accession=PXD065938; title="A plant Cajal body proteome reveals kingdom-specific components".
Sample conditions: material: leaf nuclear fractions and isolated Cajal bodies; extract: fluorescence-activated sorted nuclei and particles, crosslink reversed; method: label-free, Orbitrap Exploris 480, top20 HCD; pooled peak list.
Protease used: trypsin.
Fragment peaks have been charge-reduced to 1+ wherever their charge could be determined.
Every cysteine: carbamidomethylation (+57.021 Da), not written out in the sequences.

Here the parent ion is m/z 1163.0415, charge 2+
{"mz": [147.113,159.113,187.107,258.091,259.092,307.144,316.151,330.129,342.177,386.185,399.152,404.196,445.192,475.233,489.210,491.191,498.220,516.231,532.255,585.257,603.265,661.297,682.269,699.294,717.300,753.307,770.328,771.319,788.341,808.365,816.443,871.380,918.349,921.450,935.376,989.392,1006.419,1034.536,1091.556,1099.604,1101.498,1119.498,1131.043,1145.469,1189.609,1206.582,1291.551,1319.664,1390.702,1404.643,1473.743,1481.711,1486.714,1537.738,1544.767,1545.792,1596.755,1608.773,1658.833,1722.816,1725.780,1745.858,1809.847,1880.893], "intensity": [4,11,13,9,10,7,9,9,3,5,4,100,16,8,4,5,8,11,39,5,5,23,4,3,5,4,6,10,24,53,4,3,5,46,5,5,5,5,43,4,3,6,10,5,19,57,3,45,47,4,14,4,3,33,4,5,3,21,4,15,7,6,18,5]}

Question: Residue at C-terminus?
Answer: Lysine (K).

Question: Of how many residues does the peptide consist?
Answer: Residue count: 22.

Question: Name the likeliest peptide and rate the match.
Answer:
1. SVEEASNAM[+15.9949]ALDGIIFEGAPCK (confidence 99%)

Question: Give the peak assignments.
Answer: 147.113 (y1); 159.113 (a2); 187.107 (b2); 258.091 (internal PC); 259.092 (internal EE); 307.144 (y2); 316.151 (b3); 330.129 (internal EEA); 386.185 (y3-H2O); 404.196 (y3); 445.192 (b4); 475.233 (y4); 498.220 (b5-H2O); 516.231 (b5); 532.255 (y5); 585.257 (b6-H2O); 603.265 (b6); 661.297 (y6); 699.294 (b7-H2O); 717.300 (b7); 770.328 (b8-H2O); 771.319 (b8-NH3); 788.341 (b8); 808.365 (y7); 871.380 (b9-CH4SO); 918.349 (b9-NH3); 921.450 (y8); 935.376 (b9); 989.392 (b10-NH3); 1006.419 (b10); 1034.536 (y9); 1091.556 (y10); 1101.498 (b11-H2O); 1119.498 (b11); 1131.043 (p-CH4SO++); 1206.582 (y11); 1291.551 (b13); 1319.664 (y12); 1390.702 (y13); 1404.643 (b14); 1473.743 (y14-CH4SO); 1537.738 (y14); 1544.767 (y15-CH4SO); 1608.773 (y15); 1722.816 (y16); 1745.858 (y17-CH4SO); 1809.847 (y17); 1880.893 (y18)

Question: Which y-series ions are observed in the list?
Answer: y1, y2, y3, y4, y5, y6, y7, y8, y9, y10, y11, y12, y13, y14, y15, y16, y17 and y18.

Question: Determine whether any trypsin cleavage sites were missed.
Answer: No, none.

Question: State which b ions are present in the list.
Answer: b2, b3, b4, b5, b6, b7, b8, b9, b10, b11, b13 and b14.